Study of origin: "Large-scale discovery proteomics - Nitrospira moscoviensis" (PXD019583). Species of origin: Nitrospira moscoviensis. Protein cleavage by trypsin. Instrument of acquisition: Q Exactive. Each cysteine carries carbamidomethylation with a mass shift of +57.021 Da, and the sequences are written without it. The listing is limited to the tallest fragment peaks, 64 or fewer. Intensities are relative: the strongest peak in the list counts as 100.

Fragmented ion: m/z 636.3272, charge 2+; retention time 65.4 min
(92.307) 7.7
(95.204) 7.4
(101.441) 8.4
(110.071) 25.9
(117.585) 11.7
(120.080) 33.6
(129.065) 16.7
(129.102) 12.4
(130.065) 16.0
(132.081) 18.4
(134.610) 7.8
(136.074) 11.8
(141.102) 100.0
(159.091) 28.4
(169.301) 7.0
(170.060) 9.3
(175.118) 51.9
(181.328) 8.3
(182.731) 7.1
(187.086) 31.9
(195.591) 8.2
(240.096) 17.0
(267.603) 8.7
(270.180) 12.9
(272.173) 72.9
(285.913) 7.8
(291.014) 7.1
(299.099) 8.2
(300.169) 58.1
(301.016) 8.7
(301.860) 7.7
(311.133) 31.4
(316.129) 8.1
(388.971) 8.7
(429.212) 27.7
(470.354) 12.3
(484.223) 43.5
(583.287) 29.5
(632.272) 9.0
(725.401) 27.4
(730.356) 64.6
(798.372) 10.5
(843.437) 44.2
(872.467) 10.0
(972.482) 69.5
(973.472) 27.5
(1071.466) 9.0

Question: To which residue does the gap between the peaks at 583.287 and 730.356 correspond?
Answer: A residue mass of 147.068, that of phenylalanine (F), matches the observed gap of 147.069.

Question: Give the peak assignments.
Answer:
m/z 175.118: y(1)
m/z 484.223: y(4)
m/z 583.287: y(5)
m/z 730.356: y(6)
m/z 843.437: y(7)
m/z 972.482: y(8)
m/z 300.169: b(2)
m/z 429.212: b(3)
m/z 272.173: a(2)
m/z 316.129: internal WE
m/z 110.071: imm H
m/z 120.080: imm F
m/z 159.091: imm W

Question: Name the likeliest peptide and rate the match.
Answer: LWEIFVGHDR - very strong, 99%

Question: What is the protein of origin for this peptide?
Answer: Glycine dehydrogenase (decarboxylating) (gcvP, A0A0K2G6R6), residues 440 to 449.

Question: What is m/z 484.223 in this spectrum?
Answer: At m/z 484.223: y(4), corresponding to the last 4 residues (GHDR), charge 1+.

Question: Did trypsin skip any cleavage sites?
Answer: Missed cleavages: none.

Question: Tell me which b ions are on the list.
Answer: b2 and b3.